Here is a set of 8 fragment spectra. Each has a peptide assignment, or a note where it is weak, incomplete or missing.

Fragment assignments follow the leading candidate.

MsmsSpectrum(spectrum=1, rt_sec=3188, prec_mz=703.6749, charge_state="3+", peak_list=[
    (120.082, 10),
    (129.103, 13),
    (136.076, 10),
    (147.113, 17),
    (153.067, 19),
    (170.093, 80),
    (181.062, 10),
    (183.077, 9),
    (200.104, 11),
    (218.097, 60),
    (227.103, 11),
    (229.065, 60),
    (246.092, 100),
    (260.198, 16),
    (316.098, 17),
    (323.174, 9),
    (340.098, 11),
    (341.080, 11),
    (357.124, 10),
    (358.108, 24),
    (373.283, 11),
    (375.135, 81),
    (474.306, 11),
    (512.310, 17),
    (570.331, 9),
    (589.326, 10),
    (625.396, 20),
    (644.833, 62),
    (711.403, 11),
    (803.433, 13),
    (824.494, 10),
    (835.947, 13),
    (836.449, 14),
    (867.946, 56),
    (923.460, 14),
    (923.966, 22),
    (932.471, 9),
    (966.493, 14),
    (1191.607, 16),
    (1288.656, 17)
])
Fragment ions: 147.113 is y1 | 260.198 is y2 | 373.283 is y3 | 867.946 is y14++ | 932.471 is y15++ | 246.092 is b2 | 375.135 is b3 | 129.103 is y1-H2O | 835.947 is y14-CH4SO++ | 923.460 is y15-H2O++ | 229.065 is b2-NH3 | 357.124 is b3-H2O | 358.108 is b3-NH3 | 218.097 is a2 | 227.103 is EP internal | 120.082 is F immonium | 836.449 is y14-CH4SO++ M+1 | 923.966 is y15-H2O++ M+1
Likeliest peptide: NMEPETFLDHEM(ox)VFLLK 0.90

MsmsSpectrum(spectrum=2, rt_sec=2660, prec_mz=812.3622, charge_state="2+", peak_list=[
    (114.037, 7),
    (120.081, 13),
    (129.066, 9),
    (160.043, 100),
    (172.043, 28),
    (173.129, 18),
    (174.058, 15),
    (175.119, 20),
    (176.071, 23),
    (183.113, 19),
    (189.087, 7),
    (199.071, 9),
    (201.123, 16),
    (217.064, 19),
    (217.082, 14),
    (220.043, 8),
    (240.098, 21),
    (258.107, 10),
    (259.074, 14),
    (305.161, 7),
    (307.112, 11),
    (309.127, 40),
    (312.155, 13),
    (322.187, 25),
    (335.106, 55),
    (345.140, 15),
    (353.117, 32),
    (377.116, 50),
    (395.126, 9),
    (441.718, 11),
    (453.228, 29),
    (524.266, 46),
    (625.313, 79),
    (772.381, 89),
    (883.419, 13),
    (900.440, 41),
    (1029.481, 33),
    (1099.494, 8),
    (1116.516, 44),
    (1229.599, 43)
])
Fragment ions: 175.119 is y1 | 322.187 is y2 | 453.228 is y3 | 524.266 is y4 | 625.313 is y5 | 772.381 is y6 | 900.440 is y7 | 1029.481 is y8 | 1116.516 is y9 | 305.161 is y2-NH3 | 883.419 is y7-NH3 | 441.718 is y7-H2O++ | 1099.494 is y9-NH3 | 189.087 is SE-CO internal | 199.071 is SE-H2O internal | 217.082 is SE internal | 240.098 is EQ-H2O internal | 258.107 is EQ internal | 345.140 is SEQ internal | 120.081 is F immonium
Likeliest peptide: FTC(cam)VSEQFTAMFR 0.90

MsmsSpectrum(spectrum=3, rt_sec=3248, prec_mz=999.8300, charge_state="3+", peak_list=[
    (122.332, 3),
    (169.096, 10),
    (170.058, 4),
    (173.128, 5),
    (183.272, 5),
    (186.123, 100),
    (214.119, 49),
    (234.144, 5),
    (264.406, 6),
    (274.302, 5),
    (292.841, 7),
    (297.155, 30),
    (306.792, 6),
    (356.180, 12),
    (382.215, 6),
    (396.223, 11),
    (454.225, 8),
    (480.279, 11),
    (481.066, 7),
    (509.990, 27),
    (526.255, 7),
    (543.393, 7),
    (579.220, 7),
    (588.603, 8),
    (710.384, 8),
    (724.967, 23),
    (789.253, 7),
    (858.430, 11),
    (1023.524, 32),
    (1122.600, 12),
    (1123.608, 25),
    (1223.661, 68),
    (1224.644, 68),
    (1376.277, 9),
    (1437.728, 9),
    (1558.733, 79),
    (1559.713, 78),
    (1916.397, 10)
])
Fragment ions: 234.144 is y2 | 480.279 is y4 | 1023.524 is y9 | 1122.600 is y10 | 1223.661 is y11 | 1437.728 is y13 | 710.384 is y13-H2O++
Likeliest peptide: SKLC(cam)KDC(cam)QVIDGRN(deam)VTVTDVDIVFSK 0.30; else SKLC(cam)KDC(cam)Q(deam)VIDGRNVTVTDVDIVFSK 0.25; else SKLC(cam)KDC(cam)QVIDGRNVTVTDVDIVFSK as its M+1 isotope 0.05

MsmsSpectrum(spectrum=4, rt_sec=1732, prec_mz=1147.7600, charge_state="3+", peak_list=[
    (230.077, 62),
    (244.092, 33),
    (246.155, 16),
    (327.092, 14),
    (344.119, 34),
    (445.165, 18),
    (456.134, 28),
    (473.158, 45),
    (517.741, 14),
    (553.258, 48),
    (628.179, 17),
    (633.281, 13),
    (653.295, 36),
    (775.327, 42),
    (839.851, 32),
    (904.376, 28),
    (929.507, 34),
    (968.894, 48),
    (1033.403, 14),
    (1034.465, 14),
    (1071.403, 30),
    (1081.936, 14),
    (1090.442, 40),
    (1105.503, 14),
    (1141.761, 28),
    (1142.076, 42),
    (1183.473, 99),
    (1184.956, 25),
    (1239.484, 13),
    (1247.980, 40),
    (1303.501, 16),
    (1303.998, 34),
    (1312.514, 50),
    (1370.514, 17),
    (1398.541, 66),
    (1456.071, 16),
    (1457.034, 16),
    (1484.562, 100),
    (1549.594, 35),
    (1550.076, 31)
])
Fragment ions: 246.155 is y2 | 633.281 is y5 | 1034.465 is y9 | 517.741 is y9++ | 1105.503 is y10 | 553.258 is y10++ | 653.295 is y12++ | 775.327 is y14++ | 839.851 is y15++ | 904.376 is y16++ | 968.894 is y17++ | 1033.403 is y18++ | 1090.442 is y19++ | 1183.473 is y21++ | 1247.980 is y22++ | 1312.514 is y23++ | 1398.541 is y25++ | 1456.071 is y26++ | 1484.562 is y27++ | 230.077 is b2 | 344.119 is b3 | 473.158 is b4 | 1081.936 is y19-NH3++ | 1239.484 is y22-NH3++ | 1303.501 is y23-H2O++ | 1303.998 is y23-NH3++ | 327.092 is b3-NH3 | 456.134 is b4-NH3 | 628.179 is b6-NH3 | 445.165 is a4 | 1141.761 is prec-NH3+++ | 244.092 is NE internal
Likeliest peptide: DNNEGDGDEEGENEEEEEDAEAGSEKEEEAR as its M+1 isotope 0.90

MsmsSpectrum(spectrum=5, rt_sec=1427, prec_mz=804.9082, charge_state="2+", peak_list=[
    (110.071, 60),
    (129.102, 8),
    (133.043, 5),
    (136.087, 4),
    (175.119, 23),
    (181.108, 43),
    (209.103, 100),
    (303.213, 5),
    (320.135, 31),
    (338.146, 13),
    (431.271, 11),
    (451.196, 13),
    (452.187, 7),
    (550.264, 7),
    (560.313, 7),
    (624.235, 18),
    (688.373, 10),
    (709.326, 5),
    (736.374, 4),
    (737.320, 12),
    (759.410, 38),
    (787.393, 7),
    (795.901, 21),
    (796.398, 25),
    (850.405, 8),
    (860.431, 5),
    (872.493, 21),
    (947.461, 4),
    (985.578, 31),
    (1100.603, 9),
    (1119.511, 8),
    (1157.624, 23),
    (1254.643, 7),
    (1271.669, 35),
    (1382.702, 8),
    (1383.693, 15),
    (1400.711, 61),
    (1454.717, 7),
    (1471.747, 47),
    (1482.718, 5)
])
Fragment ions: 175.119 is y1 | 303.213 is y2 | 431.271 is y3 | 560.313 is y4 | 688.373 is y5 | 759.410 is y6 | 872.493 is y7 | 985.578 is y8 | 1100.603 is y9 | 1157.624 is y10 | 1271.669 is y11 | 1400.711 is y12 | 1471.747 is y13 | 736.374 is y13++ | 209.103 is b2 | 338.146 is b3 | 452.187 is b4 | 624.235 is b6 | 737.320 is b7 | 850.405 is b8 | 1254.643 is y11-NH3 | 1382.702 is y12-H2O | 1383.693 is y12-NH3 | 1454.717 is y13-NH3 | 320.135 is b3-H2O | 181.108 is a2 | 709.326 is a7 | 795.901 is prec-H2O++ | 796.398 is prec-NH3++ | 110.071 is H immonium
Likeliest peptide: HAENGDLIAQEQKR 0.99

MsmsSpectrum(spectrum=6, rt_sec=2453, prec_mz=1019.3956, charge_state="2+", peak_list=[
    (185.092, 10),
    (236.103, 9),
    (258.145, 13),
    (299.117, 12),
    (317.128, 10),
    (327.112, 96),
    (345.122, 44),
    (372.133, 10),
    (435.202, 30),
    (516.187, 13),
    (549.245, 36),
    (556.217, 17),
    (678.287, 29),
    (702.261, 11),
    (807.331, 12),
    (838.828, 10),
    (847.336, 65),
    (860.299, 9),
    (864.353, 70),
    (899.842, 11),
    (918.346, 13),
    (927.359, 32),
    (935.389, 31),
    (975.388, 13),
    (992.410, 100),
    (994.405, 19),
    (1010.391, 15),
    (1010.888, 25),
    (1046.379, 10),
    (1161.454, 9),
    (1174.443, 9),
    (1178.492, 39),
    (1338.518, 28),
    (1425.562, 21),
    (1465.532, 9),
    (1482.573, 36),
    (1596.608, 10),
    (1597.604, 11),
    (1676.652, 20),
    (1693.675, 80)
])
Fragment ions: 435.202 is y3 | 549.245 is y4 | 678.287 is y5 | 807.331 is y6 | 864.353 is y7 | 935.389 is y8 | 992.410 is y9 | 1178.492 is y10 | 1338.518 is y11 | 1425.562 is y12 | 1482.573 is y13 | 1596.608 is y14 | 1693.675 is y15 | 847.336 is y15++ | 927.359 is y16++ | 185.092 is b2 | 345.122 is b3 | 556.217 is b5 | 860.299 is b8 | 1046.379 is b9 | 1174.443 is b11 | 258.145 is y2-NH3 | 975.388 is y9-NH3 | 1161.454 is y10-NH3 | 1676.652 is y15-NH3 | 838.828 is y15-NH3++ | 327.112 is b3-H2O | 317.128 is a3 | 1010.391 is prec-H2O++ | 1010.888 is prec-NH3++ | 372.133 is C(cam)PN internal | 516.187 is PNGSC(cam) internal | 702.261 is PNGSC(cam)W internal | 1597.604 is y14 M+1
Likeliest peptide: PSC(cam)PNGSC(cam)WGAGEENC(cam)QK 0.99

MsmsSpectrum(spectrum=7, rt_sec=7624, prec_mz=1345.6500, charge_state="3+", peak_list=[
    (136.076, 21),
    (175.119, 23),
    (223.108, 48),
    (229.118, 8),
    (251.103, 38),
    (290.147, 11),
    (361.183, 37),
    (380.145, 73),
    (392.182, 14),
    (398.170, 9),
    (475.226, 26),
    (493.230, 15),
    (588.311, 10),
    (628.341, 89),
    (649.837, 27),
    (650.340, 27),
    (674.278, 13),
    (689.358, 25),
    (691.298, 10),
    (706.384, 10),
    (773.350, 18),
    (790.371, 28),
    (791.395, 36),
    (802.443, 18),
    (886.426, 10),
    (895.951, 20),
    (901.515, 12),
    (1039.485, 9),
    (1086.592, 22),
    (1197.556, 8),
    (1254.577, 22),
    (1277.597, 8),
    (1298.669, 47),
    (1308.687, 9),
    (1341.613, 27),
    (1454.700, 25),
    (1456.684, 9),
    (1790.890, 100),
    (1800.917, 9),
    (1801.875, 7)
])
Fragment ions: 175.119 is y1 | 475.226 is y4 | 588.311 is y5 | 689.358 is y6 | 802.443 is y7 | 901.515 is y8 | 1086.592 is y10 | 1298.669 is y12 | 649.837 is y12++ | 706.384 is y13++ | 1790.890 is y16 | 895.951 is y16++ | 380.145 is SYE internal | 398.170 is PDGQ internal | 493.230 is SYEL internal | 136.076 is Y immonium | 650.340 is y12++ M+1
Likeliest peptide: YVALDFENEMATAASSSSLEKSYELPDGQVITIGNER 0.90

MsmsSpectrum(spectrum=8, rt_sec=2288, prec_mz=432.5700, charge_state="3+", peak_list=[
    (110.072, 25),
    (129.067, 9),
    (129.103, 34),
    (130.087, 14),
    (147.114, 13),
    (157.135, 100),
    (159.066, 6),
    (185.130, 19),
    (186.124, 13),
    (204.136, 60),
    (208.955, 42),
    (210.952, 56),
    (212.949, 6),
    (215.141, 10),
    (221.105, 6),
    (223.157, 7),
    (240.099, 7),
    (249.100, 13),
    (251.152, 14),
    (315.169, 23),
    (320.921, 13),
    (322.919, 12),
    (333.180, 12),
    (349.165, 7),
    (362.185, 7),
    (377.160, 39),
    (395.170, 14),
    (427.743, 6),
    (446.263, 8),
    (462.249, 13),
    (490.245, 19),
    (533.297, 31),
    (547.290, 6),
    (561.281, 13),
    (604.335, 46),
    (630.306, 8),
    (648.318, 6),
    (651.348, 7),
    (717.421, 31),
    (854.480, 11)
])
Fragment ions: 147.114 is y1 | 204.136 is y2 | 333.180 is y3 | 446.263 is y4 | 533.297 is y5 | 604.335 is y6 | 717.421 is y7 | 854.480 is y8 | 427.743 is y8++ | 185.130 is b2 | 129.103 is y1-H2O | 130.087 is y1-NH3 | 186.124 is y2-H2O | 315.169 is y3-H2O | 547.290 is y10-H2O++ | 561.281 is b5-H2O | 157.135 is a2 | 223.157 is HL-CO internal | 251.152 is HL internal | 377.160 is EQH-H2O internal | 395.170 is EQH internal | 110.072 is H immonium
Likeliest peptide: ALEQHLASLEGK 0.90

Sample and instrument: The material is from Homo sapiens. Fragmented using HCD.